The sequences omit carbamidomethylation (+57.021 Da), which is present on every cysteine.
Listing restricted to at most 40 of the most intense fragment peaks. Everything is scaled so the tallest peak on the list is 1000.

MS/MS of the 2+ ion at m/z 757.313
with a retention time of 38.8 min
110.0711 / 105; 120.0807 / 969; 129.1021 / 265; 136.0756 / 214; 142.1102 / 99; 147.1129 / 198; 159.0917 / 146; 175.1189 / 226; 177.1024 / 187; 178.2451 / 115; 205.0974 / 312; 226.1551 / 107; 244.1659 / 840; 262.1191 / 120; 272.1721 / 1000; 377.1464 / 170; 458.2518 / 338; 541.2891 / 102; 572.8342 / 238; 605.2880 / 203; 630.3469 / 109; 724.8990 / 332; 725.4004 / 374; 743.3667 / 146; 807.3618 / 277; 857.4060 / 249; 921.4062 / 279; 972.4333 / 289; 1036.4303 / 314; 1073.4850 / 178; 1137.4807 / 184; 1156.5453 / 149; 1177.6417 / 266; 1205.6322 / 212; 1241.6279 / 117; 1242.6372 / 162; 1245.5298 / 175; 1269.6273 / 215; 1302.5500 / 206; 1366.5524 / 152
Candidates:
  FGGDTDNW(+15.99)M(+15.99)WPR (0.90)
Molecular formula: C67H88N18O21S
Calculated monoisotopic mass: 1512.6092 Da
Share of listed intensity explained: 60%
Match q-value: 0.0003
Observed mass: 1512.611 Da
Stretches of unproven order: none
Fragment annotation: immonium F = 120.08; immonium W = 159.09; y1 = 175.12; a2 = 177.10; b2 = 205.10; b3 = 262.12; y2 = 272.17; b4 = 377.15; y3 = 458.25; y4-CH4SO = 541.29; y4 = 605.29; y5-CH4SO = 743.37; y5 = 807.36; y6-CH4SO = 857.41; y6 = 921.41; y7-CH4SO = 972.43; y7 = 1036.43; y8-CH4SO = 1073.49; y8 = 1137.48; y10-CH4SO = 1245.53; y11-CH4SO = 1302.55; y11 = 1366.55

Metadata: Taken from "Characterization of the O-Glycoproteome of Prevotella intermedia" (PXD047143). The sample is from Prevotella intermedia ATCC 25611 = DSM 20706. Recorded for this sample: strain: ATCC 25611. Digestion enzyme: trypsin. The mass spectrometer used for acquisition was Orbitrap Fusion Lumos.